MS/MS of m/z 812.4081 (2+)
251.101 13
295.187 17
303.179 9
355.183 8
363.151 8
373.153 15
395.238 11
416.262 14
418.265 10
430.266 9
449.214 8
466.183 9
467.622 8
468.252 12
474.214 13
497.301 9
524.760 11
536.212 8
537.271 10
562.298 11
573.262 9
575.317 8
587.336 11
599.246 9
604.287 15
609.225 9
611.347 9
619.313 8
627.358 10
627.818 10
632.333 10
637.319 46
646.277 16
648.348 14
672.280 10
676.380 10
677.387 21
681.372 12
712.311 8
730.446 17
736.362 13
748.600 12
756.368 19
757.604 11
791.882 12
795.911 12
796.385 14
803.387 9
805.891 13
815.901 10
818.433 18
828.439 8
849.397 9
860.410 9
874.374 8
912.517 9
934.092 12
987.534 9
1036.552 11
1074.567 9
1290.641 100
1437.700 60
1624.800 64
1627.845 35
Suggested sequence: VSFPWTTEPYLQR
Match probability: 0.90
Mass error: -4.7 ppm | Share of listed intensity explained: 26% | Cleavages seen: 5 of 12 | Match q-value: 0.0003 | Protein match: Dol-P-Glc:Glc(2)Man(9)GlcNAc(2)-PP-Dol alpha-1,2-glucosyltransferase (DIE2, P50076) | Order not fixed by the main ion series: V1-S2, P4-E8, P9-Y10, Q12-R13
What each peak is:
mz,ion
303.179,y2
416.262,y3
562.298,y4-NH3
637.319,y10-NH3^2
676.380,y5
1290.641,y10
1437.700,y11

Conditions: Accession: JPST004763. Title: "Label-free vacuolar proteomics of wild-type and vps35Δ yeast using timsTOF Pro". The material is from Saccharomyces cerevisiae. The protease here was trypsin. Instrument | timsTOF Pro.